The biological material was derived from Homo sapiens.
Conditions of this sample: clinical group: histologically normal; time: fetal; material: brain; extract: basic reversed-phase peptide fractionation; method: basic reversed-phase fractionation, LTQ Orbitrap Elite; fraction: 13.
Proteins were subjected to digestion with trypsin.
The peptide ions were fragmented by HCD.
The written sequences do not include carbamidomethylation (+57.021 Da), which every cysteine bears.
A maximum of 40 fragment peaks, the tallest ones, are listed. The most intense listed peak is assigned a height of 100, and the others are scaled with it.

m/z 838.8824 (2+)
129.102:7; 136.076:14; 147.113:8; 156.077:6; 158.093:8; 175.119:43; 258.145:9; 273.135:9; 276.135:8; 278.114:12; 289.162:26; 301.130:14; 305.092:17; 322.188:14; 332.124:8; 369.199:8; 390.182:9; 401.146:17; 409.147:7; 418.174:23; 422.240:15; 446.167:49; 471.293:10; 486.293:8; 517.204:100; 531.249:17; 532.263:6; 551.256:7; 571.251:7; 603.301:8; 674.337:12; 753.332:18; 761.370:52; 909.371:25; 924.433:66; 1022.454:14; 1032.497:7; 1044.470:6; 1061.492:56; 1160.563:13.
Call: (-17.03)-QGYNAVHYSAAYGHR (confidence 99%)
Theoretical neutral mass: 1675.7492 Da; Error: +0.7 ppm; Matched intensity: 71%; Bonds covered: 11 of 14; Protein: Serine/threonine-protein phosphatase 6 regulatory ankyrin repeat subunit A (ANKRD28, O15084); Position in protein: 504-518; Neutral mass: 1675.750 Da; Order taken from the database: Q1-Y3, G13-H14
Interpreted peaks: imm. Y at 136.08, y1-NH3+ at 158.09, y1+ at 175.12, internal HY-CO at 273.14, internal YN at 278.11, internal HY at 301.13, b3+ at 332.12, y3+ at 369.20, a4+ at 418.17, b4+ at 446.17, b5+ at 517.20, y9++ at 531.25, y4+ at 532.26, y5+ at 603.30, y6+ at 674.34, b7+ at 753.33, y7+ at 761.37, y8+ at 924.43, y9-NH3+ at 1044.47, y9+ at 1061.49, y10+ at 1160.56